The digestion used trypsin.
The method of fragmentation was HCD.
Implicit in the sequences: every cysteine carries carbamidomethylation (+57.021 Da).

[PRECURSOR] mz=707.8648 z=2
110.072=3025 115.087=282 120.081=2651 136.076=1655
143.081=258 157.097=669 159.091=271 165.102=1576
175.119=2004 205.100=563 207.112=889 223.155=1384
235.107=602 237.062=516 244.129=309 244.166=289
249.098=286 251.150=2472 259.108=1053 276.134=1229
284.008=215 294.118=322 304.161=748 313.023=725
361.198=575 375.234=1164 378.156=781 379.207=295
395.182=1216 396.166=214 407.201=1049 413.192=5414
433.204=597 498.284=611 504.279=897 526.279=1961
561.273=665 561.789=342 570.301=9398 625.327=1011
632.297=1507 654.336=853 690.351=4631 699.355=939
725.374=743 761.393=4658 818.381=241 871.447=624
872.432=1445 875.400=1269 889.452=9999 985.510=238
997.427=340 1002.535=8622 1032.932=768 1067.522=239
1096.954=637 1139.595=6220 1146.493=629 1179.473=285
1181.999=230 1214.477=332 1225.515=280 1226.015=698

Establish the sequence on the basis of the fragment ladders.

For precursor m/z 707.8648 and charge 2+: neutral mass 1413.715 Da.

y series, C-terminal residue first, counted from water plus a proton (19.018):
y1 175.119: +156.101 = R
y3 375.234: +200.115 = a gap (could be L/I + S, or T + V, in either order)
y4 504.279: +129.045 = E
y5 690.351: +186.072 = W
y6 761.393: +71.042 = A
y7 889.452: +128.059 = Q
y8 1002.535: +113.083 = L/I
y9 1139.595: +137.060 = H
Step from the last y ion to MH+: 275.13 = a gap (could be F + Q, or K + M(+15.99), in either order)

b series read N-terminus first; origin at a proton (1.007):
b2 276.134: +275.127 = a gap (could be F + Q, or K + M(+15.99), in either order)
b3 413.192: +137.058 = H
b4 526.279: +113.087 = L/I
b5 654.336: +128.057 = Q
b6 725.374: +71.038 = A

What the steps support is [275.127 Da]HLQAWE[200.115 Da]R; they leave the rest open. Mass does not tell L from I, so L stands for either.

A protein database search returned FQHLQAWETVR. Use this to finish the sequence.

275.127 Da is FQ, whose residues add up to 275.127.
200.115 Da is TV, whose residues add up to 200.116.
Total: 1413.715 Da calculated, 1413.715 Da from the precursor.

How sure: high
Explained peaks:
y1 175.119
y3 375.234
y4 504.279
y5 690.351
y6 761.393
y7 889.452
y8 1002.535
y9 1139.595
y9^2 570.301
b2 276.134
b3 413.192
b4 526.279
b5 654.336
b6 725.374
y7-18 871.447
y7-17 872.432
y8-17 985.510
y9-17^2 561.789
y10-18^2 625.327
b2-17 259.108
b3-18 395.182
b3-17 396.166
a4 498.284
precursor-17^2 699.355
internal-HL-28 223.155
internal-HL 251.150
internal-QHL 379.207
imm(H) 110.072
imm(F) 120.081
imm(W) 159.091